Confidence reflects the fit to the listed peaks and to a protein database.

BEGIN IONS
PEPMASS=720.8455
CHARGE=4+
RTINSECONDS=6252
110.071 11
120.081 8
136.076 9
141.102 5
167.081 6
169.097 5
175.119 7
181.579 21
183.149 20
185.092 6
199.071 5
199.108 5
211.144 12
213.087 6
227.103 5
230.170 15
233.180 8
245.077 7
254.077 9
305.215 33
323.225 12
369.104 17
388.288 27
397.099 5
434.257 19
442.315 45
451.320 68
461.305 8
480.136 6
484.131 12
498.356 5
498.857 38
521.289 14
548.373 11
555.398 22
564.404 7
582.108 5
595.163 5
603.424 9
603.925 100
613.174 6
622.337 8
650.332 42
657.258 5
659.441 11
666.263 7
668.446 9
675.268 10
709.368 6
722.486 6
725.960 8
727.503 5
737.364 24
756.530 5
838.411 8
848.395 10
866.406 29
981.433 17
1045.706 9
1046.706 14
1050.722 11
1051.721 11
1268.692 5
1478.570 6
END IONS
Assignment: [TMTpro]-ESESEDS[Phospho]S[Phospho]DDEPLIK[TMTpro]K[TMTpro]
Conf.: 0.99
PTMs: a TMTpro tag on the N-terminus, phosphorylation on S7, phosphorylation on S8, a TMTpro tag on K15 and a TMTpro tag on K16
Molecular formula: C97[13C]21H195N21[15N]6O50P2
Monoisotopic mass: 2879.3548 Da
Mass error: -0.7 ppm
Bond coverage: 13 of 15
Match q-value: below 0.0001
Ion assignments:
183.149,internal-PL-CO
199.108,internal-EP-CO
211.144,internal-PL
227.103,internal-EP
245.077,internal-ED
305.215,intact tag
434.257,b1
442.315,y2 2+
451.320,y1
498.857,y3 2+
521.289,b2
555.398,y4 2+
603.925,y5 2+
622.337,a3
650.332,b3
659.441,y6-H2O 2+
668.446,y6 2+
709.368,a4
725.960,y7 2+
737.364,b4
756.530,internal-PLIK[TMTpro]
838.411,a5
848.395,b5-H2O
866.406,b5
981.433,b6

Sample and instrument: organism=Homo sapiens. Sample details: material: cortical organoids. Proteins were cut into peptides with trypsin. Acquisition details: instrument Orbitrap Fusion Lumos, fragmentation HCD.